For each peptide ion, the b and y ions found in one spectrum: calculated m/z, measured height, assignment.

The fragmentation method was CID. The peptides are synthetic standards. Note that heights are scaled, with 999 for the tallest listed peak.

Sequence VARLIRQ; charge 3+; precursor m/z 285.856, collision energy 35
171.11 10 b2
303.18 20 y2
343.23 80 y5²⁺
355.25 50 b6²⁺
378.75 999 y6²⁺

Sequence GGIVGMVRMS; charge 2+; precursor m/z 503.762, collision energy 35
228.13 90 b3
237.09 40 y2
327.20 120 b4
384.22 40 b5
385.72 60 b8²⁺
390.20 100 y7²⁺
393.19 90 y3
446.74 50 y8²⁺
451.24 100 b9²⁺
475.25 999 y9²⁺
492.26 100 y4
515.26 40 b6
614.33 80 b7
623.30 100 y5
680.32 420 y6
770.43 120 b8
779.39 110 y7
901.47 30 b9

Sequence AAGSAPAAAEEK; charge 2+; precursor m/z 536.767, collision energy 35
200.10 10 b3
276.16 30 y2
287.14 50 b4
358.17 310 b5
393.70 30 y8²⁺
405.20 30 y3
437.22 20 y9²⁺
455.22 10 b6
465.73 170 y10²⁺
476.24 60 y4
501.25 80 y11²⁺
526.26 20 b7
547.27 20 y5
597.30 20 b8
618.31 20 y6
668.34 30 b9
715.36 999 y7
786.40 180 y8
797.38 40 b10
873.43 40 y9
926.42 30 b11
930.45 210 y10

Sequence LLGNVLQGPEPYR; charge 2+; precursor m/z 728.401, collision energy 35
227.18 30 b2
284.20 10 b3
338.18 20 y2
398.24 40 b4
435.24 350 y3
480.25 260 y8²⁺
497.31 200 b5
564.28 30 y4
610.39 110 b6
615.32 270 y11²⁺
661.33 300 y5
671.86 80 y12²⁺
718.35 999 y6
738.45 160 b7
795.47 80 b8
846.41 629 y7
959.49 829 y8
1021.57 200 b10
1058.56 140 y9
1172.61 40 y10
1229.63 220 y11
1281.68 80 b12